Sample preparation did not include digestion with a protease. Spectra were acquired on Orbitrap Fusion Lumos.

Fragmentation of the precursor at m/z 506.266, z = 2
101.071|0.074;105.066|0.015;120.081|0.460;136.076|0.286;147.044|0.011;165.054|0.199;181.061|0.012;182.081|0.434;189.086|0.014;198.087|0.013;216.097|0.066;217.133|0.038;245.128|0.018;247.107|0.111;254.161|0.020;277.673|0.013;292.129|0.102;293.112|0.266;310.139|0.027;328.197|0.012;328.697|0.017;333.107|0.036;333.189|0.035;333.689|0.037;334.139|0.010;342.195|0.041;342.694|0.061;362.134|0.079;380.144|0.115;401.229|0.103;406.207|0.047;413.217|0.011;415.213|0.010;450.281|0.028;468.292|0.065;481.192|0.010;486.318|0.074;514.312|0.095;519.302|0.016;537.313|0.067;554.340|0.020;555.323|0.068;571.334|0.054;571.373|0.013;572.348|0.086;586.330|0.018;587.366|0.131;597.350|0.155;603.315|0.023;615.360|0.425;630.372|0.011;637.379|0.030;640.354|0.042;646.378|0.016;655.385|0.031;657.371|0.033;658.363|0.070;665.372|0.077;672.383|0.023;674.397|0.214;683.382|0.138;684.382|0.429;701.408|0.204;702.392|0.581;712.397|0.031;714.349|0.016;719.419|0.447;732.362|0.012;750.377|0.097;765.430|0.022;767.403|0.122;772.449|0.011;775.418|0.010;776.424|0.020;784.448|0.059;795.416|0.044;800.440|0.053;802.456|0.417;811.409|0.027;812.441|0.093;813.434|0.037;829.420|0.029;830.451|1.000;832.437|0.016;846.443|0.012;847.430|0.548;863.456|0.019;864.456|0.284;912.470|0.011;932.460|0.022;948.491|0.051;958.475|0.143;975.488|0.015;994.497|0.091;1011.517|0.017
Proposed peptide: FPRITSQY [secure, 99%]
Formula: C47H70N12O13; Theoretical neutral mass: 1010.5185 Da; Bonds covered: 7 of 7; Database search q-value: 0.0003; Protein: AMP deaminase 3 (AMPD3, Q01432); Measured neutral mass: 1010.517 Da; Order not shown by the fragments: none
Ion assignments: y_1 182.08; y_2 310.14; y_6 767.40; y_7 864.46; b_2 245.13; b_3 401.23; b_4 514.31; b_5 615.36; b_6 702.39; b_7 830.45; y_2-H2O 292.13; y_2-NH3 293.11; y_3-NH3 380.14; y_4-NH3 481.19; y_6-NH3 750.38; y_7-H2O 846.44; y_7-NH3 847.43; b_5-H2O 597.35; b_6-H2O 684.38; b_6-H2O 2+ 342.69; b_7-H2O 812.44; a_2 217.13; a_4 486.32; a_5 587.37; a_6 674.40; a_7 802.46; prec 1011.52; internal TS 189.09; internal SQ-H2O 198.09; internal SQ 216.10; internal PR 254.16; internal PRIT 468.29; internal PRITS 555.32; internal PRITSQ 683.38; imm. Q 101.07; imm. F 120.08; imm. Y 136.08